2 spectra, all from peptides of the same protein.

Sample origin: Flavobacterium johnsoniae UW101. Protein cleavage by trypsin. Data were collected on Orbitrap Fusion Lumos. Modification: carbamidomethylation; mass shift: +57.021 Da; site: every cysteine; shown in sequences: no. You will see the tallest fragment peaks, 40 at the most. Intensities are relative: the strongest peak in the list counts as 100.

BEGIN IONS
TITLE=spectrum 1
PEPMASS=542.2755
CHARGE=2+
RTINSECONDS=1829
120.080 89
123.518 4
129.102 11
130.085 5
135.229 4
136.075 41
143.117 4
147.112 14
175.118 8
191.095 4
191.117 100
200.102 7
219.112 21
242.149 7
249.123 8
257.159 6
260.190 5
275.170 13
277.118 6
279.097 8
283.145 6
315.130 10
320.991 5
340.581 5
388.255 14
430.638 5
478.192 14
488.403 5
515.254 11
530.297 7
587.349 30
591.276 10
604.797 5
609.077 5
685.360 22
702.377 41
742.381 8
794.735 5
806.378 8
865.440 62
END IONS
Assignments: 147.112 [y(1) +K], 275.170 [y(2) +Q], 388.255 [y(3) +I], 587.349 [y(5) +AQ], 702.377 [y(6) +D], 865.440 [y(7) +Y], 219.112 [b(2) +AF], 129.102 [y(1)-H2O], 130.085 [y(1)-NH3], 257.159 [y(2)-H2O], 191.117 [a(2)], 200.102 [internal-AQ], 242.149 [internal-QI], 279.097 [internal-YD], 315.130 [internal-DAQ], 478.192 [internal-YDAQ], 120.080 [imm F], 136.075 [imm Y]
Proposed peptide: AFYDAQIQK (0.99)

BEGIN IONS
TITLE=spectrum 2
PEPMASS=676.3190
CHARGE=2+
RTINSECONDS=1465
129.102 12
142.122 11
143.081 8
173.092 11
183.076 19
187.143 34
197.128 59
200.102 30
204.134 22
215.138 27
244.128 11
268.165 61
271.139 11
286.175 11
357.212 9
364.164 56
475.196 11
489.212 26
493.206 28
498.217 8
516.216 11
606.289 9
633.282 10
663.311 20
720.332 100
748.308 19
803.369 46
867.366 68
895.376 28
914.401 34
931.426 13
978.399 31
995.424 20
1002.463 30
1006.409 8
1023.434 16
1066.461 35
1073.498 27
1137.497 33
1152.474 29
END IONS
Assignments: 204.134 [y(2) +GK], 364.164 [y(3) +C], 493.206 [y(4) +E], 606.289 [y(5) +L], 663.311 [y(6) +G], 720.332 [y(7) +G], 867.366 [y(8) +M[Oxidation]], 995.424 [y(9) +Q], 498.217 [y(9)++], 1066.461 [y(10) +A], 1137.497 [y(11) +A], 215.138 [b(2) +LT], 286.175 [b(3) +A], 357.212 [b(4) +A], 129.102 [y(1)-H2O], 475.196 [y(4)-H2O], 803.369 [y(8)-CH4SO], 931.426 [y(9)-CH4SO], 978.399 [y(9)-NH3], 489.212 [y(9)-H2O++], 1002.463 [y(10)-CH4SO], 1073.498 [y(11)-CH4SO], 197.128 [b(2)-H2O], 268.165 [b(3)-H2O], 187.143 [a(2)], 143.081 [internal-AA], 173.092 [internal-TA], 244.128 [internal-TAA], 271.139 [internal-AAQ]
Proposed peptide: LTAAQM[Oxidation]GGLECGK (0.99)
Probable second peptide in the scan: AQEQFDEEEAR (2+), giving 200.102 [b(2)], 633.282 [y(5)], 748.308 [y(6)], 895.376 [y(7)], 1023.434 [y(8)], 1152.474 [y(9)]

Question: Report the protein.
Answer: Cytochrome c, class I (Fjoh_1634, A5FJF1).

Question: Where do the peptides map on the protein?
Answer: AFYDAQIQK (316-324), LTAAQMGGLECGK (429-441).

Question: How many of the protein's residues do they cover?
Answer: 22/444 residues (5%).